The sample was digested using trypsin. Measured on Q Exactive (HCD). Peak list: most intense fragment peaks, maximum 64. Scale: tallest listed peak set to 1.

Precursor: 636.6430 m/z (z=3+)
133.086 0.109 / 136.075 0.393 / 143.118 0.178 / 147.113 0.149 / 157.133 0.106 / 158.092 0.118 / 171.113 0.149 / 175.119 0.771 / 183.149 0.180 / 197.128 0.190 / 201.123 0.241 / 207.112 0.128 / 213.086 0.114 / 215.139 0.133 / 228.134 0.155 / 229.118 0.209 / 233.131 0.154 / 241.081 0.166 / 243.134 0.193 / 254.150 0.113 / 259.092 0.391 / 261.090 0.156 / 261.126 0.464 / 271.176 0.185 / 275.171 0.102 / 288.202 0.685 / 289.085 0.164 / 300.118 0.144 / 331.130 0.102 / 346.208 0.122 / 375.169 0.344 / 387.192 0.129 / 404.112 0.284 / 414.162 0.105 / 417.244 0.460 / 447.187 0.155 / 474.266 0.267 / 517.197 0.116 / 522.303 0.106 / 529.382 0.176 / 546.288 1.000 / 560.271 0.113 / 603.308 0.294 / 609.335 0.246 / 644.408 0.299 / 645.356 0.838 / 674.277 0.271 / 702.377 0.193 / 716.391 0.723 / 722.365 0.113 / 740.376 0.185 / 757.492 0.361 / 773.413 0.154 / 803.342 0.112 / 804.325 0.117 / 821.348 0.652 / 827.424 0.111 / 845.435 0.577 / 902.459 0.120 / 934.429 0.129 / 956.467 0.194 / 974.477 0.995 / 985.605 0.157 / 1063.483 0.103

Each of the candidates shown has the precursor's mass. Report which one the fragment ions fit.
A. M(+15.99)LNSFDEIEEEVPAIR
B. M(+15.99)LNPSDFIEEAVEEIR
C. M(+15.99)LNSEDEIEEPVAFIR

B
Looking at matched b and y ions, we get 4 for A, 14 for B and 4 for C.

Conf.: 0.99
Fragment assignments: 143.118 (internal AV-CO); 158.092 (y1-NH3); 171.113 (internal AV); 175.119 (y1); 197.128 (b2-CH4SO); 201.123 (internal VE-CO); 215.139 (internal IE-CO); 228.134 (internal LN); 229.118 (internal VE); 233.131 (a2); 241.081 (internal EE-H2O); 243.134 (internal IE); 259.092 (internal EE); 261.126 (b2); 271.176 (y2-NH3); 288.202 (y2); 300.118 (internal PSD); 375.169 (b3); 414.162 (internal NPSD); 417.244 (y3); 447.187 (internal PSDF); 546.288 (y4); 560.271 (internal PSDFI); 645.356 (y5); 674.277 (b6); 716.391 (y6); 803.342 (b7-H2O); 804.325 (b7-NH3); 821.348 (b7); 827.424 (y7-H2O); 845.435 (y7); 934.429 (b8); 956.467 (y8-H2O); 974.477 (y8); 1063.483 (b9)